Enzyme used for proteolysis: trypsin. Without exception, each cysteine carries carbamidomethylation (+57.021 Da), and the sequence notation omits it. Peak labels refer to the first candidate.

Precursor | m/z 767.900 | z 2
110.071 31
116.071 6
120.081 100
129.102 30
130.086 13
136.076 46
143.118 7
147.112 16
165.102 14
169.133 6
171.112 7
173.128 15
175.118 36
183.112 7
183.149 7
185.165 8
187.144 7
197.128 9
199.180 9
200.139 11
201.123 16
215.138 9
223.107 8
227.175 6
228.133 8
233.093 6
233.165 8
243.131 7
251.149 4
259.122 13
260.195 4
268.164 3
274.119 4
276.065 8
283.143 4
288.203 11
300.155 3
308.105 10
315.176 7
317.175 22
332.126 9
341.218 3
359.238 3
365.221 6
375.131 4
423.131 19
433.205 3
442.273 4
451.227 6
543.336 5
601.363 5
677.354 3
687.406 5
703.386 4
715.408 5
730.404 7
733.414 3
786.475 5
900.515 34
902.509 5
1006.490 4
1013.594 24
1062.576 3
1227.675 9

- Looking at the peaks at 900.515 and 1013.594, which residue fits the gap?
  The spacing of 113.079 matches leucine or isoleucine (L/I), whose residue mass is 113.084.

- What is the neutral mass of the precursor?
  Computed: 1533.785 Da. Method: (m/z − 1.00728) × 2.

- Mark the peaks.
  175.12 → y1 +R
288.20 → y2 +L
359.24 → y3 +A
601.36 → y5 +LE
730.40 → y6 +E
900.52 → y8 +GL
1013.59 → y9 +L
308.11 → b2 +FC
423.13 → b3 +D
300.16 → internal GLE
375.13 → internal CDV
120.08 → F immonium

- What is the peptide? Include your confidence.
  FCDVLGLELEALR
Probability correct: 99%

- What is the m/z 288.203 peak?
  The ion observed at m/z 288.203 is y2. It represents the last 2 residues (LR), charge 1+.